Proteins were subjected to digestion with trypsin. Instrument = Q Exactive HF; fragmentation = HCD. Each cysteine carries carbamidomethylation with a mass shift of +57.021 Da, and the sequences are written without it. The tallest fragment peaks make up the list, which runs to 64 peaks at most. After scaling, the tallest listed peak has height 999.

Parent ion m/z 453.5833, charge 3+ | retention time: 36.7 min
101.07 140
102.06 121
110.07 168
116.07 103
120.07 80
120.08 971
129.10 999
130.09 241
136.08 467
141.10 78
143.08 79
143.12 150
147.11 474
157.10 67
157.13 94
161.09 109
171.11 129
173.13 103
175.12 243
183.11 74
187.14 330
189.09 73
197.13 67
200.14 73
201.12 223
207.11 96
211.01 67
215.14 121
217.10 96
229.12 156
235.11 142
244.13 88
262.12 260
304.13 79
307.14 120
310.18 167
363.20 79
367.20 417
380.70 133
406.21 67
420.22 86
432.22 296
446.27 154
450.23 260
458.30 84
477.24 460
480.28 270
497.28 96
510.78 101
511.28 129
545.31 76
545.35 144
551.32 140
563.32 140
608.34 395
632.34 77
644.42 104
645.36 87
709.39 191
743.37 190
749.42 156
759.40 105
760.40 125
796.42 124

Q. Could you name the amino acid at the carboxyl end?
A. Lysine (K)

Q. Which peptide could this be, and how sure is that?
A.
  KSFSISTGALGYK	near certain, 99%

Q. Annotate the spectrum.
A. 120.08 is immonium F, 129.10 is y1-H2O, 130.09 is y1-NH3, 136.08 is immonium Y, 143.12 is LG-CO internal, 147.11 is y1, 161.09 is ST-CO internal, 171.11 is LG internal, 173.13 is SI-CO internal, 183.11 is SI-H2O internal, 189.09 is ST internal, 201.12 is SI internal, 207.11 is SF-CO internal, 217.10 is SF-H2O internal, 235.11 is SF internal, 310.18 is y2, 363.20 is b3, 367.20 is y3, 432.22 is b4-H2O, 450.23 is b4, 480.28 is y4, 545.31 is b5-H2O, 551.32 is y5, 563.32 is b5, 608.34 is y6, 632.34 is b6-H2O, 709.39 is y7, 796.42 is y8

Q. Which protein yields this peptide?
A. Uncharacterized protein LOC116300680 isoform X1 (LOC116300680, A0A6P8IFD1, Actinia tenebrosa), residues 1059 to 1071.

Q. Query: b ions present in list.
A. b3, b4 and b5.